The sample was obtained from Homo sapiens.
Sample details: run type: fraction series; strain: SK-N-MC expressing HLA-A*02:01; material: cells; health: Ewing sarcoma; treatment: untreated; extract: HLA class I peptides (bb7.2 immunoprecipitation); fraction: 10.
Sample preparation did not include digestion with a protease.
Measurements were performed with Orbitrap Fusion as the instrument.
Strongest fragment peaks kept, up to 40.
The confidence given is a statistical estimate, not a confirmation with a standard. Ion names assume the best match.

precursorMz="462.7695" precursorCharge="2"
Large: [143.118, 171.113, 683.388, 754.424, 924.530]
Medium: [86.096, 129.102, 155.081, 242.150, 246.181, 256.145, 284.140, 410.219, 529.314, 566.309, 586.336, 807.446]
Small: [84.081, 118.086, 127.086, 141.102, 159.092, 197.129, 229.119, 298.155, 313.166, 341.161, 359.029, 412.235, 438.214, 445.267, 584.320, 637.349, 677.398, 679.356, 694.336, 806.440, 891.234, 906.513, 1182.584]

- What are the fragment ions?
  y1 +V: 118.086
y2 +K: 246.181
y4 +PW: 529.314
y5 +G: 586.336
y6 +P: 683.388
y7 +A: 754.424
b2 +AV: 171.113
b3 +A: 242.150
b7: 679.356
b8 +K: 807.446
a2: 143.118
precursor: 924.530
internal PG-CO: 127.086
internal PG: 155.081
internal PW-CO: 256.145
internal PW: 284.140
internal GPW: 341.161
internal PWK: 412.235
internal PGPW: 438.214
internal PGPWK: 566.309
immonium K-NH3: 84.081
immonium W: 159.092

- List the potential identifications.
  AVAPGPWKV, 0.99

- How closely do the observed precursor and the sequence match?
  m/z (calc) = 462.7687; error = +1.7 ppm.

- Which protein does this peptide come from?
  Membrane-associated guanylate kinase, WW and PDZ domain-containing protein 2 (MAGI2, Q86UL8), residues 1428 to 1436.

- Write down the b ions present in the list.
  b2, b3, b7 and b8.